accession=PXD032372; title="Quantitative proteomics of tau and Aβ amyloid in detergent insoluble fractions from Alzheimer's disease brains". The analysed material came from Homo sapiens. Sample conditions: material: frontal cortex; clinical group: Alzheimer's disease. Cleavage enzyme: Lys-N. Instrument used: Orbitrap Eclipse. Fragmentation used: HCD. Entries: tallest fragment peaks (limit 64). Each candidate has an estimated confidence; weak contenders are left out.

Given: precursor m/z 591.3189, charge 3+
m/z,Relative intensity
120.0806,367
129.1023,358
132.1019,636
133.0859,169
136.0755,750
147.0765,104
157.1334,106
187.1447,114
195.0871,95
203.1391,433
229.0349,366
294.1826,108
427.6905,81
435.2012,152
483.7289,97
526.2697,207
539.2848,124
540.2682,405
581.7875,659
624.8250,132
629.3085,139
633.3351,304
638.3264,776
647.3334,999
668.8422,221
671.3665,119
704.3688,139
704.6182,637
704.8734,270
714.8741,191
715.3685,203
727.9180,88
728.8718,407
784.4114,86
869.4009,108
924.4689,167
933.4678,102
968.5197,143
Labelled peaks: 132.1019 (y1 +L), 203.1391 (y2 +A), 869.4009 (b8), 435.2012 (b8(2+)), 483.7289 (b9(2+) +P), 540.2682 (b10(2+) +I), 647.3334 (b12(2+) +TL), 728.8718 (b13(2+) +Y), 581.7875 (b11-18(2+)), 638.3264 (b12-18(2+)), 136.0755 (Imm-Y)
Best hit: KALGSDHC(cam)PITLYLAL
Certainty: probable
Modified residues: carbamidomethylation on C8; Calculated mass: 1770.9338 Da; Error: +0.6 ppm; Share of listed intensity explained: 51%; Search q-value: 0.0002; Order not fixed by the main ion series: K1-C8, T11-L12